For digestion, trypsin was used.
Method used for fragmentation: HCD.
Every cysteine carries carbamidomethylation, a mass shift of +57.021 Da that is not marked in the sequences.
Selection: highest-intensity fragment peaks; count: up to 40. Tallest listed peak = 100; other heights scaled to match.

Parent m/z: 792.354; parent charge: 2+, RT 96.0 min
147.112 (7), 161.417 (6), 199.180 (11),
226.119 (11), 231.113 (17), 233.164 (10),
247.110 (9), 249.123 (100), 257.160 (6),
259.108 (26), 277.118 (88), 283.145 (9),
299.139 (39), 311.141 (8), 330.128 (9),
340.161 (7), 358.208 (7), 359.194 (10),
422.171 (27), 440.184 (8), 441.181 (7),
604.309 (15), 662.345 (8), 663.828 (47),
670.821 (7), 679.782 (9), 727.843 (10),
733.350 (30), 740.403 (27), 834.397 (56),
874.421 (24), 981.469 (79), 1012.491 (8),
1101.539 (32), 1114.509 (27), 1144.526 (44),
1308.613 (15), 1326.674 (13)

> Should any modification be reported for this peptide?
No, none to report.

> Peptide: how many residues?
Length: 12 residues.

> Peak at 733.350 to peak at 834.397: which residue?
The step is 101.047; threonine (T) has residue mass 101.048 and matches it.

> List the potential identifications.
1) EFYYFTENNTQK | 99%

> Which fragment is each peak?
147.112 is y1; 604.309 is y5; 733.350 is y6; 834.397 is y7; 981.469 is y8; 1144.526 is y9; 727.843 is y11^2; 277.118 is b2; 440.184 is b3; 257.160 is y2-H2O; 358.208 is y3-H2O; 359.194 is y3-NH3; 259.108 is b2-H2O; 422.171 is b3-H2O; 249.123 is a2; 283.145 is int. FY-CO; 311.141 is int. FY

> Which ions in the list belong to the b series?
b2 and b3.

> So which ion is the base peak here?
The signal at m/z 249.123 is annotated a2: the first 2 residues (EF), charge 1+, minus CO.

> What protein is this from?
Signal peptidase I (B9G79_14250, A0A1Z3NB22, Bdellovibrio bacteriovorus), residues 138 to 149.

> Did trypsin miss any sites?
No missed sites.